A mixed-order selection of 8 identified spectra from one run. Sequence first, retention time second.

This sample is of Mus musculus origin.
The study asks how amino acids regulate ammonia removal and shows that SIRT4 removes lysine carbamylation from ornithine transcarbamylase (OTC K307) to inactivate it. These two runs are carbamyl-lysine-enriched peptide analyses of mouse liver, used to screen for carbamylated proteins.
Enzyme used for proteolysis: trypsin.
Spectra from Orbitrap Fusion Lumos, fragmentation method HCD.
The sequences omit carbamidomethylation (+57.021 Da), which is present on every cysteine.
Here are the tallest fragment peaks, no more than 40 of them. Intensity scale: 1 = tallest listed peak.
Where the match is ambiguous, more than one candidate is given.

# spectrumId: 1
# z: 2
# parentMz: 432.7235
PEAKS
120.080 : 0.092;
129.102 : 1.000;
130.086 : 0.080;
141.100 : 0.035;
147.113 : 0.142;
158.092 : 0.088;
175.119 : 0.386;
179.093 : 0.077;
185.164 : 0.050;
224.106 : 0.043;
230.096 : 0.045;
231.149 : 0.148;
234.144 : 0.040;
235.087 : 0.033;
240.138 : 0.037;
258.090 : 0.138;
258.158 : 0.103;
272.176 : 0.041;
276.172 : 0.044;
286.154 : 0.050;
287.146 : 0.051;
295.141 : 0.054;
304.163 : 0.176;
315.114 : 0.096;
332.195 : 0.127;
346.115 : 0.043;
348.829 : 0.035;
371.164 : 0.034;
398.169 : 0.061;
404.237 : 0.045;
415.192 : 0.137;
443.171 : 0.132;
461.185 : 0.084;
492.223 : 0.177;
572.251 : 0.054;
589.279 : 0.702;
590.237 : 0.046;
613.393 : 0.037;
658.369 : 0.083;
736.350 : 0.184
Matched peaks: 120.08 -> imm. F, 129.10 -> y1-H2O, 130.09 -> y1-NH3, 147.11 -> y1, 258.16 -> b2-H2O, 276.17 -> b2, 295.14 -> y5++, 315.11 -> int PCG, 332.20 -> y3, 443.17 -> int PCGQ, 492.22 -> y4, 572.25 -> y5-NH3, 589.28 -> y5, 736.35 -> y6
Leading candidate: KFPCGQK
Confidence: 99%
Recorded at 11.7 min

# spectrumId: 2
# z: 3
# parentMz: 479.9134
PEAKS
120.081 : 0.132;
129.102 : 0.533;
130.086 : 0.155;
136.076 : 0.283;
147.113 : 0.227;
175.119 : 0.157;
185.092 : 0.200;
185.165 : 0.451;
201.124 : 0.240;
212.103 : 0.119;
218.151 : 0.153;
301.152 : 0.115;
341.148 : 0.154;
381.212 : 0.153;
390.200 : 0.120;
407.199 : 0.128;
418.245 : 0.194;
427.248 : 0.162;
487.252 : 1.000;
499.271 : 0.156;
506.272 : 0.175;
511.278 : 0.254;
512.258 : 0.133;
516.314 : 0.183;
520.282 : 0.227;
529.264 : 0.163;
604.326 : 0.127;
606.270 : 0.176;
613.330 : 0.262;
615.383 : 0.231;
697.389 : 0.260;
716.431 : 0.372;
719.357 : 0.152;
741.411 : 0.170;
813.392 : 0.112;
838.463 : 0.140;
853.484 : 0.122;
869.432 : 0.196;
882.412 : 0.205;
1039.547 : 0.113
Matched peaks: 175.12 -> y1, 185.09 -> a2, 418.25 -> y7-H2O++, 427.25 -> y7++, 511.28 -> y9-H2O++, 516.31 -> y4, 520.28 -> y9++, 604.33 -> y11-H2O++, 613.33 -> y11++, 615.38 -> y5, 716.43 -> y6, 853.48 -> y7, 1039.55 -> y9
Leading candidate: DPSVGEHTVEVLR
Confidence: 90%
Further peaks fit a co-eluting peptide: LVDIKGDPIPNEK (3+, m/z 479.94): 147.11 -> y1, 390.20 -> y3, 487.25 -> y4, 697.39 -> y6, 741.41 -> b7, 838.46 -> b8, 869.43 -> y8
Recorded at 29.7 min

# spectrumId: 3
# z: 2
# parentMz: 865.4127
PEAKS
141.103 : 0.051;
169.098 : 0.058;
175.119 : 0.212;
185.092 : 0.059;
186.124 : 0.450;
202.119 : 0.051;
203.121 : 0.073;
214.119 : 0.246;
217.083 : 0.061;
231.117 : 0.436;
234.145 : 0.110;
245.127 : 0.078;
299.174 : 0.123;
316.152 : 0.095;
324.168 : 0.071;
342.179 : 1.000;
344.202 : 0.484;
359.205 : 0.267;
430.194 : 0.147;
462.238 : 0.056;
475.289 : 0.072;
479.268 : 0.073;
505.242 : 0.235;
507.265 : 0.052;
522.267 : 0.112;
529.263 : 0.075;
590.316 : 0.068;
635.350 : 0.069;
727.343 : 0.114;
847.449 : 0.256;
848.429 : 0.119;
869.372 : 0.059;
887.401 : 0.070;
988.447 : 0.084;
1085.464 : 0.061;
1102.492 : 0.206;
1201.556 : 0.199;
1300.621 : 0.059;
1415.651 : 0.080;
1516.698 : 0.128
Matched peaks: 186.12 -> a2, 214.12 -> b2, 234.15 -> y2, 316.15 -> int VTD, 430.19 -> b4, 475.29 -> y5, 529.26 -> b5, 590.32 -> y6, 887.40 -> y8, 988.45 -> y9, 1085.46 -> y10-NH3, 1102.49 -> y10, 1201.56 -> y11, 1300.62 -> y12, 1415.65 -> y13, 1516.70 -> y14
Leading candidate: NVTDVVNTCHDAGISK
Confidence: 99%
Recorded at 27.1 min

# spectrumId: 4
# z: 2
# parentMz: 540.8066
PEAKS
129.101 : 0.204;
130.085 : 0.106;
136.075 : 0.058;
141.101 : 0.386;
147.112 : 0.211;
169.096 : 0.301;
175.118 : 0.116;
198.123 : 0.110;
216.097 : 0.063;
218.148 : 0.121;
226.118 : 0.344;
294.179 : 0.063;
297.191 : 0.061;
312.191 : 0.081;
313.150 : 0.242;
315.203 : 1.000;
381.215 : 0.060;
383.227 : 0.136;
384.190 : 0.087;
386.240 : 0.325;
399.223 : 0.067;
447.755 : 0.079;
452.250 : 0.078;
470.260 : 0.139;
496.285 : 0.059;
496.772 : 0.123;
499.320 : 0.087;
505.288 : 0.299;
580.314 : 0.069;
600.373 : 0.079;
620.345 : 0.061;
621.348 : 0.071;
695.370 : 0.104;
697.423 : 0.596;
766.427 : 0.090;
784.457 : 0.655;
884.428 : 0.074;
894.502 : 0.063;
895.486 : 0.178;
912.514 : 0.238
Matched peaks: 129.10 -> y1-H2O, 130.09 -> y1-NH3, 141.10 -> a2, 147.11 -> y1, 169.10 -> b2, 198.12 -> int PQ-CO, 216.10 -> int QS, 218.15 -> y2, 226.12 -> int PQ, 294.18 -> int PTL-H2O, 297.19 -> y3-H2O, 312.19 -> int PTL, 313.15 -> int PQS, 315.20 -> y3, 383.23 -> int PTLA, 384.19 -> b4, 386.24 -> y4, 399.22 -> int SPTL, 447.76 -> y9-H2O++, 496.29 -> y10-H2O++, 496.77 -> y10-NH3++, 499.32 -> y5, 505.29 -> y10++, 600.37 -> y6, 695.37 -> b7, 697.42 -> y7, 784.46 -> y8, 894.50 -> y9-H2O, 895.49 -> y9-NH3, 912.51 -> y9
Leading candidate: APQSPTLAPAK
Confidence: 99%
Recorded at 21.4 min

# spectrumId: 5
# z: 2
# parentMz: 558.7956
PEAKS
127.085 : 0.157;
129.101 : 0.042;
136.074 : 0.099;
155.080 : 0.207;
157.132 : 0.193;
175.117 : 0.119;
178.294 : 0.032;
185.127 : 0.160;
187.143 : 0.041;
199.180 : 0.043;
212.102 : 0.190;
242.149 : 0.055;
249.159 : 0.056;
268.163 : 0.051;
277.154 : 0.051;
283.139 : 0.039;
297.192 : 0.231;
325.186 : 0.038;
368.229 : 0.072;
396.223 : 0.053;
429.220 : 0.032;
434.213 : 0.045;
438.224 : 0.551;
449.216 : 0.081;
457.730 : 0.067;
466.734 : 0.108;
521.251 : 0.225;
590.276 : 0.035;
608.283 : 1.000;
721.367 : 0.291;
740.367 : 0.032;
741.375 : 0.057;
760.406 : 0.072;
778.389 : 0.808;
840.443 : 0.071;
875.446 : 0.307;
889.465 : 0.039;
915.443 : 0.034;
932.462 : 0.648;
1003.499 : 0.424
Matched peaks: 127.09 -> int GP-CO, 155.08 -> int GP, 157.13 -> a2, 175.12 -> y1, 185.13 -> b2, 212.10 -> int GPG, 242.15 -> b3, 268.16 -> int PGL, 283.14 -> int AGPG, 325.19 -> int GPGL, 368.23 -> a5, 396.22 -> b5, 429.22 -> y8-H2O++, 438.22 -> y8++, 457.73 -> y9-H2O++, 466.73 -> y9++, 521.25 -> y4, 590.28 -> y5-H2O, 608.28 -> y5, 721.37 -> y6, 778.39 -> y7, 875.45 -> y8, 915.44 -> y9-NH3, 932.46 -> y9, 1003.50 -> y10
Leading candidate: IAGPGLSSCVR
Confidence: 99%
Recorded at 26.3 min

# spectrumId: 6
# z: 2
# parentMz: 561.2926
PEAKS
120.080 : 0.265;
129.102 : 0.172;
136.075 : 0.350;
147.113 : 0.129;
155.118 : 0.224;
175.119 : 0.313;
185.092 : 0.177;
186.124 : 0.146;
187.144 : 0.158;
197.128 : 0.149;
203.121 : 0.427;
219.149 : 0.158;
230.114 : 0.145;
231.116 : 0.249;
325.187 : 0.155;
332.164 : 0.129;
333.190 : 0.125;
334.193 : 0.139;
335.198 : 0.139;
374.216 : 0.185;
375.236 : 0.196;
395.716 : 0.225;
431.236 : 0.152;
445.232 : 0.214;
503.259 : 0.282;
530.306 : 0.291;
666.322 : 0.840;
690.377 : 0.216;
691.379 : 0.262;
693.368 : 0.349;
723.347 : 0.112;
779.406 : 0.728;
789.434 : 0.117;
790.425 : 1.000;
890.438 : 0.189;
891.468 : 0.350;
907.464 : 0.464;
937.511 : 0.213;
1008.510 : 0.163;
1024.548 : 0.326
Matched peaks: 136.08 -> imm. Y, 175.12 -> y1, 203.12 -> a2, 231.12 -> b2, 332.16 -> b3, 395.72 -> y6++, 431.24 -> y3, 530.31 -> y4, 693.37 -> y5, 790.43 -> y6, 891.47 -> y7
Leading candidate: VMTPYVQQR
Confidence: 99%
Recorded at 25.2 min

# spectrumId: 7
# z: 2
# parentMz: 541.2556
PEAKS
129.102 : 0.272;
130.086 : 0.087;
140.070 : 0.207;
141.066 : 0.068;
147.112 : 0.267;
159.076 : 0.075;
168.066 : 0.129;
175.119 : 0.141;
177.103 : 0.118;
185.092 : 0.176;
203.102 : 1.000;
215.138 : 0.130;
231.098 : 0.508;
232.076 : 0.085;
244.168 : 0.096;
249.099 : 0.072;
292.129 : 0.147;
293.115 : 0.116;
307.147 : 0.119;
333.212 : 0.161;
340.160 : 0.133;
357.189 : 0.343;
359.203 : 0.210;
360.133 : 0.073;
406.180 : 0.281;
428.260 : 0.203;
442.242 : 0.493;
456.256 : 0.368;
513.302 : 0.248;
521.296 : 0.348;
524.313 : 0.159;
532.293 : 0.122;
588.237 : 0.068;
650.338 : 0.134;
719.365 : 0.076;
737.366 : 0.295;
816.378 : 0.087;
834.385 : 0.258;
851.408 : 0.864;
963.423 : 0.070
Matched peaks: 129.10 -> y1-H2O, 130.09 -> y1-NH3, 147.11 -> y1, 203.10 -> a2, 231.10 -> b2, 333.21 -> y3, 521.30 -> y5, 650.34 -> y6, 719.37 -> y7-H2O, 737.37 -> y7, 834.39 -> y8-NH3, 851.41 -> y8, 963.42 -> y9-NH3
Leading candidate: TENSESTSVK
Confidence: 99%
Recorded at 8.9 min

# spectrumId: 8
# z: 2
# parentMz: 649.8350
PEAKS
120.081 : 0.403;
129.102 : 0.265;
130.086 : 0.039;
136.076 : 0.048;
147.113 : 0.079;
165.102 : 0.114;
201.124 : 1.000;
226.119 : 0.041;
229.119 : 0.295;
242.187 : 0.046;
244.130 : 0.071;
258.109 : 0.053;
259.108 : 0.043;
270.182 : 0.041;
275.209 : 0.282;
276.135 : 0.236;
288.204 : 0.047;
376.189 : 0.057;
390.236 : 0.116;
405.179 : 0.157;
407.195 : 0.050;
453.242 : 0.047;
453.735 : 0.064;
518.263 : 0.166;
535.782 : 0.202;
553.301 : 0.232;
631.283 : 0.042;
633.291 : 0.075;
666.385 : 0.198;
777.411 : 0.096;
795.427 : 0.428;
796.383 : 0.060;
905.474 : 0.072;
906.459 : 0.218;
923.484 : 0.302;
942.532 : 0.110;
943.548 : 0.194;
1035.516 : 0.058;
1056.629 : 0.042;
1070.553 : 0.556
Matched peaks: 120.08 -> imm. F, 129.10 -> y1-H2O, 130.09 -> y1-NH3, 136.08 -> imm. Y, 147.11 -> y1, 201.12 -> a2, 229.12 -> b2, 244.13 -> int DK, 258.11 -> int QE, 275.21 -> y2, 276.14 -> int FQ, 376.19 -> b3, 390.24 -> y3, 405.18 -> int FQE, 407.20 -> int YDK, 453.24 -> y7-H2O++, 453.74 -> y7-NH3++, 518.26 -> int IFQE, 535.78 -> y8++, 553.30 -> y4, 633.29 -> b5, 666.39 -> y5, 777.41 -> y6-H2O, 795.43 -> y6, 905.47 -> y7-H2O, 906.46 -> y7-NH3, 923.48 -> y7, 1070.55 -> y8
Leading candidate: DIFQEIYDKK
Confidence: 99%
Recorded at 39.3 min